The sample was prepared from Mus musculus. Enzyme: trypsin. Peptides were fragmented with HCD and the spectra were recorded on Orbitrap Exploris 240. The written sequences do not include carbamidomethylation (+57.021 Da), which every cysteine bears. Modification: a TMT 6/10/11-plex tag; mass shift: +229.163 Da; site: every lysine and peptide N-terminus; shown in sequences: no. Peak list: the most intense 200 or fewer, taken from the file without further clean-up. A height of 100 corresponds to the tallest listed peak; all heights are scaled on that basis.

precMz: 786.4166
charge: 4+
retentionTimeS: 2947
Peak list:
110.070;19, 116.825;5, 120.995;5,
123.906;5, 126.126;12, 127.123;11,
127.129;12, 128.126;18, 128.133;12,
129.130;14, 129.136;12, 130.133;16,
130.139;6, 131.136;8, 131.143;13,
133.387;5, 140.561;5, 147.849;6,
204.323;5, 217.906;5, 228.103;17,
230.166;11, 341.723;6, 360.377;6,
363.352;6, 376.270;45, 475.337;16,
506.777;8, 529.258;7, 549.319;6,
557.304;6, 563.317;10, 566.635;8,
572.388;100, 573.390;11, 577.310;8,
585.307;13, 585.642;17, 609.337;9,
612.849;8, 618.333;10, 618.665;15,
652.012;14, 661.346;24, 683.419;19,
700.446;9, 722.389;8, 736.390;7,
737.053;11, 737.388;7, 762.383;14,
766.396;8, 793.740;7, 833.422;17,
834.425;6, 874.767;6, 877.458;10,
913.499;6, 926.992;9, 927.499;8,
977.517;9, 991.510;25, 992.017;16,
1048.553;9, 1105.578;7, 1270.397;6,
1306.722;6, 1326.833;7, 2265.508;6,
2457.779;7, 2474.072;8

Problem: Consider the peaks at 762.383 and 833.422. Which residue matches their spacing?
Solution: Between the peaks lies a gap of 71.039, matching alanine (A), for which the residue mass is 71.037.

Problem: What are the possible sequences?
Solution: AFEGQAHSGKGPAGVELNSM(+15.99)QPVK [secure]

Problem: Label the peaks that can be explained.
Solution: 110.070 immonium H; 126.126 reporter; 127.123 reporter; 127.129 reporter; 128.126 reporter; 128.133 reporter; 129.130 reporter; 129.136 reporter; 130.133 reporter; 130.139 reporter; 131.136 reporter; 131.143 reporter; 230.166 tag ion; 376.270 y1; 475.337 y2; 529.258 b8^2; 549.319 a3; 572.388 y3; 573.390 y3 M+1; 577.310 b3; 585.307 b14^3; 585.642 b14^3 M+1; 618.333 b15^3; 618.665 b15^3 M+1; 661.346 b16^3; 683.419 y4-NH3; 700.446 y4; 736.390 b10^2; 737.053 b18^3; 737.388 b18^3 M+1; 762.383 b5; 833.422 b6; 834.425 b6 M+1; 877.458 b14^2; 926.992 b15^2; 927.499 b15^2 M+1; 991.510 b16^2; 992.017 b16^2 M+1; 1048.553 y7

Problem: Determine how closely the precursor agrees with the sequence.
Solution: m/z calculated: 786.4285. Resulting error: -15.2 ppm.

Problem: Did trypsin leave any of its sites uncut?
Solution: Missed cleavages: 1; C-terminal to K10.

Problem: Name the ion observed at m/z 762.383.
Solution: The peak at m/z 762.383 comes from b5, that is, the first 5 residues (AFEGQ), charge 1+.

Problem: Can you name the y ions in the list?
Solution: y1, y2, y3, y4 and y7.